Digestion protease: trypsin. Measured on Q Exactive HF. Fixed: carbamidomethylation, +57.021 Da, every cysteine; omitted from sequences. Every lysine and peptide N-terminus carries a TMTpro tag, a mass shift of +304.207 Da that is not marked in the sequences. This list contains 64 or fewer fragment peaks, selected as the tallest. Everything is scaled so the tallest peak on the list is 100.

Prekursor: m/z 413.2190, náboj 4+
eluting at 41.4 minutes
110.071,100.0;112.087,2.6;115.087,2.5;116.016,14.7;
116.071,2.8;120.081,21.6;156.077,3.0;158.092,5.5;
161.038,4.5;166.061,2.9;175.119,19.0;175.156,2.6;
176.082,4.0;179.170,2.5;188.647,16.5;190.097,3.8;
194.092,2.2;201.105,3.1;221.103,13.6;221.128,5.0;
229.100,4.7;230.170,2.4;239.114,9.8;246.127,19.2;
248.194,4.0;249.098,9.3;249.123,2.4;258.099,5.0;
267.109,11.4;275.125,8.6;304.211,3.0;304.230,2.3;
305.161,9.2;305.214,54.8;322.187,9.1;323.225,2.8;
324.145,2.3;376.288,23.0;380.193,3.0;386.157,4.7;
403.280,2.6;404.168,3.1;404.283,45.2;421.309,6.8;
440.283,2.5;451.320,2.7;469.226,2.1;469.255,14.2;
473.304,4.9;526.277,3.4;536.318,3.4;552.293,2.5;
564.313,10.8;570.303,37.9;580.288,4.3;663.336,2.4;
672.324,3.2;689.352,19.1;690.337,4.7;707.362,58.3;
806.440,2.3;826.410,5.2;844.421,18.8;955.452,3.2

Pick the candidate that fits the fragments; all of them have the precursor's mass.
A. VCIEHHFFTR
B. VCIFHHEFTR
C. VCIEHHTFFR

Result: C, VCIEHHTFFR.

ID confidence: 99%
Labelled peaks:
110.071,immonium H
112.087,immonium R-NH3
120.081,immonium F
158.092,y1-NH3+
175.119,y1+
221.103,internal HT-H2O
221.128,internal TF-CO
239.114,internal HT
249.098,internal EH-H2O
249.123,internal TF
267.109,internal EH
275.125,internal HH
305.161,y2-NH3+
305.214,cleaved tag
322.187,y2+
376.288,a1+
380.193,internal IEH
386.157,internal EHH-H2O
404.168,internal EHH
404.283,b1+
469.255,y3+
536.318,a2+
552.293,y4-H2O+
564.313,b2+
570.303,y4+
689.352,y5-H2O+
690.337,y5-NH3+
707.362,y5+
806.440,b4+
826.410,y6-H2O+
844.421,y6+
955.452,y7-H2O+